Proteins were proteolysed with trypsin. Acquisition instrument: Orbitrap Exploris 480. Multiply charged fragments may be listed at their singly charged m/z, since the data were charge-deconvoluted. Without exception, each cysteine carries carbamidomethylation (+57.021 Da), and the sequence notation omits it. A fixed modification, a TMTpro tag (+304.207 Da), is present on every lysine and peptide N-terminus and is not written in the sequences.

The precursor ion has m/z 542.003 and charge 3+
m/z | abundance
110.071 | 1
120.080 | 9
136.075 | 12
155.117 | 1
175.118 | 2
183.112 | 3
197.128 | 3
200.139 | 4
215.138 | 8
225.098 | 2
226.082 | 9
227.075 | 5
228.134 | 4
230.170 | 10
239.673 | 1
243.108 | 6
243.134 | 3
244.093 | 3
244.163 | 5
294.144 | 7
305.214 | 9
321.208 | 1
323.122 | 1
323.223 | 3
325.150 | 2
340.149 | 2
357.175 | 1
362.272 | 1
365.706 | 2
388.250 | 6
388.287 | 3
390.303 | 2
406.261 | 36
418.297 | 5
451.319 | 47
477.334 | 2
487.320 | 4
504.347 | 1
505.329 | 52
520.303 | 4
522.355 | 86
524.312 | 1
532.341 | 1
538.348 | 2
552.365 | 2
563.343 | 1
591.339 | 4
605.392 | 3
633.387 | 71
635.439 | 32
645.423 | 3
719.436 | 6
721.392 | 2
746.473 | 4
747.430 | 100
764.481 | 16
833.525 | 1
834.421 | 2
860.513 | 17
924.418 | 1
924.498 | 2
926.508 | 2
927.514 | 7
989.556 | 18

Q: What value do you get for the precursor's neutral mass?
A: Evaluating 3 × (m/z − 1.00728) gives 1622.987 Da.

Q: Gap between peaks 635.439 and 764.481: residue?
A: The gap is 129.042, which matches glutamate (E), residue mass 129.043.

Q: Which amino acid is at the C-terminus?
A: Lysine (K)

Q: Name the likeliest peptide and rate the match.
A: TVQNLEIAK
Chance of being right: 0.99

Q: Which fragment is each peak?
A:
451.319 → y1
522.355 → y2
635.439 → y3
764.481 → y4
406.261 → b1
505.329 → b2
633.387 → b3
747.430 → b4
860.513 → b5
989.556 → b6
504.347 → y2-H2O
746.473 → y4-H2O
487.320 → b2-H2O
477.334 → a2
605.392 → a3
719.436 → a4
200.139 → internal VQ-CO
215.138 → internal LE-CO
228.134 → internal VQ
243.108 → internal QN
243.134 → internal LE
357.175 → internal NLE
305.214 → whole tag

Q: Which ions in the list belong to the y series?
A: y1, y2, y3 and y4.

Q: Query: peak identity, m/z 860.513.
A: That peak, m/z 860.513, is b5: the first 5 residues (TVQNL), charge 1+.

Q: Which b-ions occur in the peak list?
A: b1, b2, b3, b4, b5 and b6.